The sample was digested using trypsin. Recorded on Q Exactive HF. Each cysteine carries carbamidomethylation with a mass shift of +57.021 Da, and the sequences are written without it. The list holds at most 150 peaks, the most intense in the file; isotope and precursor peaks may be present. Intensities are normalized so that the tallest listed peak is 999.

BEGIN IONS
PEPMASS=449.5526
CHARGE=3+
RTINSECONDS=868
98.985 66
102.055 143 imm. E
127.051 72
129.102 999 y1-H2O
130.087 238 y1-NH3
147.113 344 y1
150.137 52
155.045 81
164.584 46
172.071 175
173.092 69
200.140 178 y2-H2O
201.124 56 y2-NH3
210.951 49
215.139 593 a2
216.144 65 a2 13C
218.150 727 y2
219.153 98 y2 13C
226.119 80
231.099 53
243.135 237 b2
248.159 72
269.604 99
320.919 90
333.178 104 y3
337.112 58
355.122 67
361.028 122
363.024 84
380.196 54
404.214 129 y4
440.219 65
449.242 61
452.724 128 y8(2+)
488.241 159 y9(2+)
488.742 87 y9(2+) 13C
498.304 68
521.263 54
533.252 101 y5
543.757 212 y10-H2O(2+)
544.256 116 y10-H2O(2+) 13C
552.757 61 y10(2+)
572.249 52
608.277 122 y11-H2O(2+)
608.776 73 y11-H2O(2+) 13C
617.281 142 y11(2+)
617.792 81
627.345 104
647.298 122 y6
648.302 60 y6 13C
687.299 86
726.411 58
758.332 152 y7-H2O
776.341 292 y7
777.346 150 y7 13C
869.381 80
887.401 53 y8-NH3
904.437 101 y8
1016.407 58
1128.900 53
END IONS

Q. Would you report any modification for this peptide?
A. None to report.

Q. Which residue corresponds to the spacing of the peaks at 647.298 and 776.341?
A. It works out to 129.043, which fits glutamate (E) (residue mass 129.043).

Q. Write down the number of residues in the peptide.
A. Number of residues: 12.

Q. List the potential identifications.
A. LEEAKENEADAK
Estimated confidence: 99%

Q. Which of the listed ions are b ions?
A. b2.

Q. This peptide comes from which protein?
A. Trigger factor (tig, A0ABM5LZT8), residues 276 to 287.

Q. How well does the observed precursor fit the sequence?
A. Using the theoretical m/z of 449.5527, one obtains an error of -0.1 ppm.